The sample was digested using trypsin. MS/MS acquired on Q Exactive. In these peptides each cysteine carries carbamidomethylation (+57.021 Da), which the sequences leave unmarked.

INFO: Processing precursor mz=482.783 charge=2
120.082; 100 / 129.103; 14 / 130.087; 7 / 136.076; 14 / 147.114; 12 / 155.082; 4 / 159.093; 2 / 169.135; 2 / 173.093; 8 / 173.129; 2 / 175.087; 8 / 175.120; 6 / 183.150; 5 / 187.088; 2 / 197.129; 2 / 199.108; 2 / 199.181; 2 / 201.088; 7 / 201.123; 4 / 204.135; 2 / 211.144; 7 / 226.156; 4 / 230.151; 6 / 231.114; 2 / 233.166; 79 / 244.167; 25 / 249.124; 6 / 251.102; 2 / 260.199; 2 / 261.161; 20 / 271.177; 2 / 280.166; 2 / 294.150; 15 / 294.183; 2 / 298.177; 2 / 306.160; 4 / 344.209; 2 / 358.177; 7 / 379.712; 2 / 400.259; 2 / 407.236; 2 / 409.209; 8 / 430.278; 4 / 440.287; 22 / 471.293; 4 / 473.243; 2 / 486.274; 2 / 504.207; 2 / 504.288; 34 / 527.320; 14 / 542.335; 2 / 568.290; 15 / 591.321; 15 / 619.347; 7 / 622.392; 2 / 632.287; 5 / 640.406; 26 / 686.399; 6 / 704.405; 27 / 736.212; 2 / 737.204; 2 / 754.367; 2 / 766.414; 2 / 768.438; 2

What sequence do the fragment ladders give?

Precursor neutral mass is 963.551 Da (m/z 482.783, charge state 2+).

y series | from C-terminus | start H2O + H+ (19.018):
y1 147.114: +128.096 = K
y2 294.150: +147.036 = M(+15.99)
y3 407.236: +113.086 = L/I
y4 504.288: +97.052 = P
y5 591.321: +87.033 = S
y6 704.405: +113.084 = L/I
The gap from the last y ion to the whole peptide (MH+) is 260.15, which corresponds to possibly F + L/I

From these steps alone: {260.15}LSPLM(+15.99)K. L is written for L/I.

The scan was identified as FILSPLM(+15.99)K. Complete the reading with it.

FI weighs 260.152, for the gap of 260.15.
Peptide mass: 963.546 Da (calculated).

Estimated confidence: 0.99
Marked peaks: imm F at 120.082; y1-H2O at 129.103; y1-NH3 at 130.087; y1 at 147.114; int(LS-CO) at 173.129; int(PL-CO) at 183.150; int(LS) at 201.123; int(PL) at 211.144; y2-CH4SO at 230.151; a2 at 233.166; b2 at 261.161; int(LSP-H2O) at 280.166; y2 at 294.150; int(LSP) at 298.177; y3 at 407.236; y4-CH4SO at 440.287; y4-H2O at 486.274; y4 at 504.288; y5-CH4SO at 527.320; y5 at 591.321; y6-CH4SO at 640.406; y6-H2O at 686.399; y6 at 704.405